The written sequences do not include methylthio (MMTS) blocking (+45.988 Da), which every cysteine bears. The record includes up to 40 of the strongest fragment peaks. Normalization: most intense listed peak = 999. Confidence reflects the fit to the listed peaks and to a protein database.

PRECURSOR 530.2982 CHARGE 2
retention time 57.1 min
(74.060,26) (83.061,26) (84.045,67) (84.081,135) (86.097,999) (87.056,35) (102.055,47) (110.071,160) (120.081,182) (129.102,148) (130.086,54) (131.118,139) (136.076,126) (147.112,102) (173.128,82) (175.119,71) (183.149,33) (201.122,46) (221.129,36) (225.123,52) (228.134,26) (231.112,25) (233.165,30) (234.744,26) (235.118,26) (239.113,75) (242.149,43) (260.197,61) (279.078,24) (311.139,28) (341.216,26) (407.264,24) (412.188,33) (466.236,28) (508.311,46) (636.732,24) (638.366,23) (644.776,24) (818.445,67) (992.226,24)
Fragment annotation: 147.112 (y1), 260.197 (y2), 407.264 (y3), 508.311 (y4), 818.445 (y6), 242.149 (b2), 129.102 (y1-H2O), 130.086 (y1-NH3), 225.123 (b2-NH3), 311.139 (internal FY), 412.188 (internal FYT), 74.060 (imm. T), 84.045 (imm. Q-NH3), 84.081 (imm. K-NH3), 86.097 (imm. L/I), 120.081 (imm. F), 136.076 (imm. Y)
First choice: IQFYTFLK
Match confidence: 99%
Other candidates: nothing close
Molecular formula: C54H78N10O12
Bond coverage: 5 of 7
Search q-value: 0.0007
Protein: Uncharacterized protein LOC103517768 (LOC103517768, A0A1S4ELL7)
Residues: 1477-1484

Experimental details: Source species: Diaphorina citri. The peptides come from proteins digested with trypsin. Analysis was carried out on Q Exactive.